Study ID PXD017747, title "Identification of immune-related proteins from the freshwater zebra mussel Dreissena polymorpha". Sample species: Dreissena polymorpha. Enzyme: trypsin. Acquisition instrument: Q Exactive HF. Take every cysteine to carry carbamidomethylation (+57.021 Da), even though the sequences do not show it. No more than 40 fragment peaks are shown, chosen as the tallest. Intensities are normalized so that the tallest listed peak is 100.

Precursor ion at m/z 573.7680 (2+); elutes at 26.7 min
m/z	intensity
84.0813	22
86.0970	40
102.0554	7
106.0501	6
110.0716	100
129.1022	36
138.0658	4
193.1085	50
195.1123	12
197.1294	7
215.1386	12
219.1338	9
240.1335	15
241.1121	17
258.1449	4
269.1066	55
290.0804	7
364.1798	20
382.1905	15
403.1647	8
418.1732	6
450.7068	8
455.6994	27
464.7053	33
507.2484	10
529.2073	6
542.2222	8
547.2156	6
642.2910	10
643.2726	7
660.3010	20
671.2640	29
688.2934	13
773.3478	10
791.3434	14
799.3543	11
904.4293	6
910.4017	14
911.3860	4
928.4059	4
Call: HMLCEKEIS (very strong)
Modifications: only the fixed ones; Molecular formula: C47H79N13O16S2; Theoretical neutral mass: 1145.5209 Da; Precursor error: +0.5 ppm; Cleavages seen: 7 of 8; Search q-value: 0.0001; Source protein: C-type lectin domain-containing protein (DPMN_120868, A0A9D4GPR0); Protein's organism: Dreissena polymorpha; Measured neutral mass: 1145.521 Da
Peaks accounted for: K-NH3 immonium 84.0813, L/I immonium 86.0970, E immonium 102.0554, y1 106.0501, H immonium 110.0716, y2 219.1338, internal EK-H2O 240.1335, a2 241.1121, internal EK 258.1449, b2 269.1066, internal CE 290.0804, b3-H2O 364.1798, b3 382.1905, internal LCE 403.1647, internal CEK 418.1732, b7-H2O²⁺ 455.6994, b7²⁺ 464.7053, b4 542.2222, internal CEKE 547.2156, a5 643.2726, b5 671.2640, b6 799.3543, b7 928.4059